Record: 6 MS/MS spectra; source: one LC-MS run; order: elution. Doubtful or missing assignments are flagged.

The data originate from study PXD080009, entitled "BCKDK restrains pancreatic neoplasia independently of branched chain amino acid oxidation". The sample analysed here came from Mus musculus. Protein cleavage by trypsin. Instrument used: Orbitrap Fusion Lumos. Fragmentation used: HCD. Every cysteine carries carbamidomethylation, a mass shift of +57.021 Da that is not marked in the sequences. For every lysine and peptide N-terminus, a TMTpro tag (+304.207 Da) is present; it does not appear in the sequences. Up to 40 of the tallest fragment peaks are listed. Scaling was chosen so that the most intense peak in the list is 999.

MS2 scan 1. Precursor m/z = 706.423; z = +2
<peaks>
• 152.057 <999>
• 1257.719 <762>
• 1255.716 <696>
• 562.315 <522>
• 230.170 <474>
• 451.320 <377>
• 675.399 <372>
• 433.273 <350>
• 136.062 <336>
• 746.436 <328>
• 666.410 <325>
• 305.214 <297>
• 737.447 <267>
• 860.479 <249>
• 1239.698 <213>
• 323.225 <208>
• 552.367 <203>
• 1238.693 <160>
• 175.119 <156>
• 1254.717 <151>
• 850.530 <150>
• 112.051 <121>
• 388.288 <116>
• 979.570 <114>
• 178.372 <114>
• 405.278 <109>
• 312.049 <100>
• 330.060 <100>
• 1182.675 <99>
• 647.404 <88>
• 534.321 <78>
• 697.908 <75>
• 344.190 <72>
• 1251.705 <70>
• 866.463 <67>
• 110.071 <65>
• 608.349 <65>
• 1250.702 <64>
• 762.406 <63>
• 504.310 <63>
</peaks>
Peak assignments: y1 +K = 451.320, y3 +SQ = 666.410, y4 +A = 737.447, y5 +L = 850.530, y6 +E = 979.570, b1 +Q = 433.273, b2 +E = 562.315, b3 +L = 675.399, b4 +A = 746.436, a1 = 405.278, a2 = 534.321, a3 = 647.404, precursor-17^2+ = 697.908, intact tag = 305.214
Proposed sequence: QELASQK
Confidence: 80%
Next best: another sequence or form [20%]
Precursor neutral mass: 1410.831 Da

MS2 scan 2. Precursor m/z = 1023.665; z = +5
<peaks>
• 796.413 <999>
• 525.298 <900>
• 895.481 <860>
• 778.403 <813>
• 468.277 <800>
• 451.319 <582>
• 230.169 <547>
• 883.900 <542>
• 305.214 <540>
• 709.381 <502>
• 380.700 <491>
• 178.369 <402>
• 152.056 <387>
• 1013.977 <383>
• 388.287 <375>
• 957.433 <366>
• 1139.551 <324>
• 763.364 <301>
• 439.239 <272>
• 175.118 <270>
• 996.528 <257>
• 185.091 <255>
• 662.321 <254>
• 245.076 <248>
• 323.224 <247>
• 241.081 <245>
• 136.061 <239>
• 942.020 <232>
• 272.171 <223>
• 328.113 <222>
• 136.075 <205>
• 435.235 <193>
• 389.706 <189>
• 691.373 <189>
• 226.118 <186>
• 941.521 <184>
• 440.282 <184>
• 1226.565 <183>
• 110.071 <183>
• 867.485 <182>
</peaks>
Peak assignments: no assignments
Proposed sequence: no reliable match
Precursor neutral mass: 5113.289 Da

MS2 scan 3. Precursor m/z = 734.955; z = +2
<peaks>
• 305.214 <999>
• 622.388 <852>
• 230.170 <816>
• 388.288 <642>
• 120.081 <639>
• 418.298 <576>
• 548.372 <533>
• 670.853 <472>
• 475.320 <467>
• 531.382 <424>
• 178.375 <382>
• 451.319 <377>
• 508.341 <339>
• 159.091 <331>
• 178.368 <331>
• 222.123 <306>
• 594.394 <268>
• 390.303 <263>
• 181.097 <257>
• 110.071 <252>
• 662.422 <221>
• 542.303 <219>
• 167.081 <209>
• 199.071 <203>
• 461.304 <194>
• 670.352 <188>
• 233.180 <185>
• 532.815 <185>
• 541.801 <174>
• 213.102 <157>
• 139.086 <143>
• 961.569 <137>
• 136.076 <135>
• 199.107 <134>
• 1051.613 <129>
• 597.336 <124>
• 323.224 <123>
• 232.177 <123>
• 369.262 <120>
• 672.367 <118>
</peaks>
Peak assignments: no assignments
Proposed sequence: none found
Precursor neutral mass: 1467.895 Da

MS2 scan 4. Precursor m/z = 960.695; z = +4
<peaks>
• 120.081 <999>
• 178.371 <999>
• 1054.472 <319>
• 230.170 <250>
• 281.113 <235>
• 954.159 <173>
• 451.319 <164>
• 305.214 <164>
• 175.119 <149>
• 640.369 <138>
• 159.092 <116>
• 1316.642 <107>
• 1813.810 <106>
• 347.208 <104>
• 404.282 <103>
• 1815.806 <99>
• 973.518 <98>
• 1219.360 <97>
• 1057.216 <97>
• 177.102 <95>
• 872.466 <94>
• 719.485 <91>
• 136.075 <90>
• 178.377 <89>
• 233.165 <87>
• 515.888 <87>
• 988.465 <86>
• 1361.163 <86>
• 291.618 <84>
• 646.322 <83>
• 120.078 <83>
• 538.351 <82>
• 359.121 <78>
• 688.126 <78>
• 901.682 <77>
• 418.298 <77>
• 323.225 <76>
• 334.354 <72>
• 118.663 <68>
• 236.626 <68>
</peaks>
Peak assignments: no assignments
Proposed sequence: not identified
Precursor neutral mass: 3838.751 Da

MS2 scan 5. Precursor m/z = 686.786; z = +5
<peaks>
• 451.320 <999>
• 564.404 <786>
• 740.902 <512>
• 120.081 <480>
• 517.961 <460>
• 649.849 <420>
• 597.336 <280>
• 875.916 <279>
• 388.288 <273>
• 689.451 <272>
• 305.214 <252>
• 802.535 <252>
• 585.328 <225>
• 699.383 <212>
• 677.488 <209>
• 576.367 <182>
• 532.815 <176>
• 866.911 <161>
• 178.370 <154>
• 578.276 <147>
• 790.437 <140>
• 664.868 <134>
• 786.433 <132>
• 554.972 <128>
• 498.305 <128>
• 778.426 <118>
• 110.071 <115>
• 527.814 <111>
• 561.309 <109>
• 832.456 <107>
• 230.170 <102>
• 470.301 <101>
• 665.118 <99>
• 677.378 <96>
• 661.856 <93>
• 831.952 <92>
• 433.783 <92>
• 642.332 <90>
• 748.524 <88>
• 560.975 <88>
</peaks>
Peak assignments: no assignments
Proposed sequence: no peptide assigned
Precursor neutral mass: 3428.894 Da

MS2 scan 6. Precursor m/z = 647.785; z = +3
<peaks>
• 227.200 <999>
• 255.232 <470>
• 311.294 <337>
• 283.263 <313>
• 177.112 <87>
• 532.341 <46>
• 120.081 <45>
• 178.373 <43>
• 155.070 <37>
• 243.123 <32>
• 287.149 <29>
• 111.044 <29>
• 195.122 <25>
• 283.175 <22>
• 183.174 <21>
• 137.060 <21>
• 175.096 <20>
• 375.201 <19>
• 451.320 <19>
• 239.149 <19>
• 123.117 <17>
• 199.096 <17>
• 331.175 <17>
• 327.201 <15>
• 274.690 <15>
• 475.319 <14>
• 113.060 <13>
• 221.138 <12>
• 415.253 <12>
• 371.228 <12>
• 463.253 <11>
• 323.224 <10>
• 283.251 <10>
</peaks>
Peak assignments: no assignments
Proposed sequence: unknown
Precursor neutral mass: 1940.333 Da